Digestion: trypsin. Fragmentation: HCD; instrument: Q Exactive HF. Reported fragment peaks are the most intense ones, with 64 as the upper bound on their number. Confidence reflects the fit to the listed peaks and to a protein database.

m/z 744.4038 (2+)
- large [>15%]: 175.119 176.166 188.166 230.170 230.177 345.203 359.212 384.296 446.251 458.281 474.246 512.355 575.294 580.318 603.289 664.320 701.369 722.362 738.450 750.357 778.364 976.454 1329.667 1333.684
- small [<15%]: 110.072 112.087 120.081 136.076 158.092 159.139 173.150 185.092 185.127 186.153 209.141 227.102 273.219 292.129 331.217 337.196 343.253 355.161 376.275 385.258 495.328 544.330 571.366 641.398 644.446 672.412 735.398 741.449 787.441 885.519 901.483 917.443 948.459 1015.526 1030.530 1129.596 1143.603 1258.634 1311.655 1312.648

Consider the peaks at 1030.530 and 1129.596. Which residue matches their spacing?
The spacing of 99.066 matches valine (V), whose residue mass is 99.068.

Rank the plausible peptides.
1) (+229.16)-EVLTDNNLGQR, 99%

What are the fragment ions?
y1 175.12, y6 701.37, y8 917.44, y9 1030.53, y10 1129.60, b1 359.21, b2 458.28, b3 571.37, b4 672.41, b5 787.44, b6 901.48, b7 1015.53, y1-NH3 158.09, a1 331.22, parent-H2O(2+) 735.40, immonium R-NH3 112.09, cleaved tag 230.17

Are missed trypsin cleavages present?
Zero.